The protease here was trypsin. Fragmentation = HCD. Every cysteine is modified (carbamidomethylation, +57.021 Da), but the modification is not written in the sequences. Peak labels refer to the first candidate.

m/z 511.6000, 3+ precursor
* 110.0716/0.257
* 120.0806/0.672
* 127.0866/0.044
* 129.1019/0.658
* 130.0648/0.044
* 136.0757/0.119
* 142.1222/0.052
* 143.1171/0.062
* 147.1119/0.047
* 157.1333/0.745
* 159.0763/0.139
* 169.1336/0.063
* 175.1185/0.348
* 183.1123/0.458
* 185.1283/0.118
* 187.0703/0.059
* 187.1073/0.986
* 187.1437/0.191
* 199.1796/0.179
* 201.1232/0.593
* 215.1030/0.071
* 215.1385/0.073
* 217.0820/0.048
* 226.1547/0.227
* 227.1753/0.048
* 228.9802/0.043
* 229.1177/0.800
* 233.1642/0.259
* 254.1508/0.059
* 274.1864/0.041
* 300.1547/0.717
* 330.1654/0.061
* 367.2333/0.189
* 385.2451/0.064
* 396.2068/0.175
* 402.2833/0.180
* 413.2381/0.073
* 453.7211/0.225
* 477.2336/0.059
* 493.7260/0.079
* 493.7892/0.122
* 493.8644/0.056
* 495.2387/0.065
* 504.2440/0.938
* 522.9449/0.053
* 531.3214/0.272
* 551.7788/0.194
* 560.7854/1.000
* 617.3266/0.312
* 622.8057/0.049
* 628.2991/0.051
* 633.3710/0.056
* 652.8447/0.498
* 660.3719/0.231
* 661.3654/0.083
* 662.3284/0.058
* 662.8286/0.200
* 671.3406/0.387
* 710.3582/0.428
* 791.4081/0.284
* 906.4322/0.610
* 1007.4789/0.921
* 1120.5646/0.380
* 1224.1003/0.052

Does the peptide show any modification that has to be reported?
No modifications to list.

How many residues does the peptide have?
Number of residues: 13.

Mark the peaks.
[(157.1333, "internal AI-CO"), (159.0763, "internal DA-CO"), (175.1185, "y1"), (185.1283, "internal AI"), (187.0703, "internal DA"), (187.1437, "internal LT-CO"), (199.1796, "internal IL-CO"), (201.1232, "a2"), (215.1385, "internal LT"), (217.0820, "internal TD"), (227.1753, "internal IL"), (229.1177, "b2"), (274.1864, "y2"), (300.1547, "b3"), (330.1654, "internal LTD"), (385.2451, "a4"), (396.2068, "y6 2+"), (402.2833, "y3"), (413.2381, "b4"), (453.7211, "y7 2+"), (495.2387, "y8-H2O 2+"), (504.2440, "y8 2+"), (531.3214, "y4"), (551.7788, "y9-H2O 2+"), (560.7854, "y9 2+"), (617.3266, "y10 2+"), (652.8447, "y11 2+"), (660.3719, "y5"), (710.3582, "y12 2+"), (791.4081, "y6"), (906.4322, "y7"), (1007.4789, "y8"), (1120.5646, "y9")]

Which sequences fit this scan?
LDAILTDMEEKVR - 90%

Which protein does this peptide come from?
5-phosphohydroxy-L-lysine phospho-lyase (PHYKPL, Q8IUZ5), residues 429 to 441.